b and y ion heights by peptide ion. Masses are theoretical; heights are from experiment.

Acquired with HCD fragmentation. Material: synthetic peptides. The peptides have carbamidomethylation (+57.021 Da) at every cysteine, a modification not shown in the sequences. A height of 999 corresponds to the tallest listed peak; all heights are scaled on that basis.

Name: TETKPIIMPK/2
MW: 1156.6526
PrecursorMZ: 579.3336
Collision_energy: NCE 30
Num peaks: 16
147.1128 329 y1
231.0975 341 b2
244.1656 999 y2
332.1452 116 b3
349.7171 31 y6++
375.2061 209 y3
413.7646 28 y7++
464.2884 185 y8++
488.2901 33 y4
557.2930 117 b5
670.3770 86 b6
698.4269 963 y6
783.4611 156 b7
826.5219 176 y7
914.5016 266 b8
927.5696 374 y8

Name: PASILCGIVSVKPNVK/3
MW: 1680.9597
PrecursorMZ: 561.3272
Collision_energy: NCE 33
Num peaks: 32
147.1128 190 y1
169.0972 576 b2
246.1812 68 y2
256.1292 358 b3
293.1896 24 y5++
342.7238 31 y6++
360.2242 36 y3
369.2133 224 b4
386.2398 231 y7++
435.7740 241 y8++
457.2769 999 y4
482.2973 164 b5
492.3160 30 y9++
520.8268 86 y10++
585.3719 388 y5
600.8421 364 y11++
642.3279 73 b6
657.3841 481 y12++
684.4403 184 y6
699.3494 351 b7
713.9261 93 y13++
718.9001 20 b14++
757.4421 369 y14++
771.4723 898 y7
792.9608 253 y15++
812.4335 184 b8
870.5407 760 y8
911.5019 49 b9
983.6248 56 y9
1040.6462 277 y10
1200.6769 158 y11
1313.7610 57 y12

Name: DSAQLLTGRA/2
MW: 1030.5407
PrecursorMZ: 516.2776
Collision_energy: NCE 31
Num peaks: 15
203.0663 169 b2
246.1561 16 y2
259.1583 16 y5++
274.1034 78 b3
303.1775 201 y3
379.7296 15 y7++
402.1619 187 b4
404.2252 579 y4
515.2460 84 b5
517.3093 999 y5
628.3301 9 b6
630.3933 950 y6
729.3777 5 b7
758.4519 395 y7
829.4890 147 y8

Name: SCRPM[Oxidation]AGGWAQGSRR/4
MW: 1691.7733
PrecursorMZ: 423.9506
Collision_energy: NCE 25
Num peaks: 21
175.1190 52 y1
202.5892 63 b3++
248.0699 50 b2
302.1697 10 y5++
324.6332 111 b5++
337.6883 86 y6++
349.1811 9 y10+++
360.1518 18 b6++
388.6625 16 b7++
398.1928 12 y11+++
404.1711 117 b3
430.5438 239 y12+++
430.7279 71 y7++
459.2386 254 y8++
475.2736 30 y4
482.5775 999 y13+++
487.7494 444 y9++
523.2679 407 y10++
535.9210 837 y14+++
596.7856 39 y11++
645.3120 87 y12++

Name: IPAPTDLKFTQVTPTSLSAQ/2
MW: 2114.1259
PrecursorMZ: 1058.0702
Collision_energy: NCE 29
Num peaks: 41
147.0764 96 y1
211.1441 294 b2
218.1135 60 y2
282.1812 282 b3
305.1456 88 y3
379.2340 24 b4
418.2296 77 y4
480.2816 51 b5
505.2617 55 y5
595.3086 369 b6
606.8348 23 b11++
656.3690 73 b12++
703.3621 859 y7
704.3776 103 y13++
706.8928 206 b13++
708.3926 188 b7
755.4192 80 b14++
804.4098 318 y8
805.9431 155 b15++
836.4876 175 b8
849.4590 323 b16++
903.4782 50 y9
906.0011 202 b17++
917.4833 144 y17++
949.5171 211 b18++
983.5560 130 b9
985.0356 159 b19++
1001.5282 90 y19++
1031.5367 55 y10
1084.6038 161 b10
1132.5845 60 y11
1212.6624 190 b11
1311.7307 567 b12
1407.7478 36 y13
1412.7784 999 b13
1520.8319 82 y14
1610.8788 73 b15
1697.9109 67 b16
1810.9949 39 b17
1833.9592 73 y17
1904.9963 55 y18